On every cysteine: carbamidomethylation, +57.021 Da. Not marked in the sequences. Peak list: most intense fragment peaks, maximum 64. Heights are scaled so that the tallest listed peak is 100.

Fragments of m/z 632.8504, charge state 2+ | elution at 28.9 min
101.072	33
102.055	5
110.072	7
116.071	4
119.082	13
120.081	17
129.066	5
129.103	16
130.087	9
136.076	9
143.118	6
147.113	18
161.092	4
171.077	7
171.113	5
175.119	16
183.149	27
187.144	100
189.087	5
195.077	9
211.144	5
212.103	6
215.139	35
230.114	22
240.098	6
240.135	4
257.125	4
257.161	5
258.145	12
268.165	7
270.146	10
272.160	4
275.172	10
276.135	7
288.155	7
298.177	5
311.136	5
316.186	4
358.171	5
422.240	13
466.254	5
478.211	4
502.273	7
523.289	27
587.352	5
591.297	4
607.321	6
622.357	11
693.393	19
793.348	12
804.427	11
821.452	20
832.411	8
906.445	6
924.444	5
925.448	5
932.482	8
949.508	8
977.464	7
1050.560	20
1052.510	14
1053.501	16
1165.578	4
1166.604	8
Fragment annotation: 147.113 y1 +K, 275.172 y2 +Q, 422.240 y3 +F, 523.289 y4 +T, 622.357 y5 +V, 693.393 y6 +A, 821.452 y7 +Q, 949.508 y8 +Q, 1050.560 y9 +T, 215.139 b2 +TL, 316.186 b3 +T, 129.103 y1-H2O, 130.087 y1-NH3, 257.161 y2-H2O, 258.145 y2-NH3, 804.427 y7-NH3, 932.482 y8-NH3, 466.254 y8-H2O++, 298.177 b3-H2O, 187.144 a2, 143.118 int AV-CO, 171.113 int AV, 212.103 int TQ-H2O, 230.114 int TQ, 257.125 int QQ, 272.160 int AVT, 276.135 int FQ, 358.171 int TQQ, 101.072 Imm-Q, 120.081 Imm-F
Call: TLTQQAVTFQK (firm, 99%)
Modified residues: none
Share of listed intensity explained: 64%
Backbone bonds with an ion: 9 of 10
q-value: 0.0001
Residues whose order the peaks leave open: T1-L2

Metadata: Proteins were cut into peptides with trypsin. Note that fragmentation was by HCD.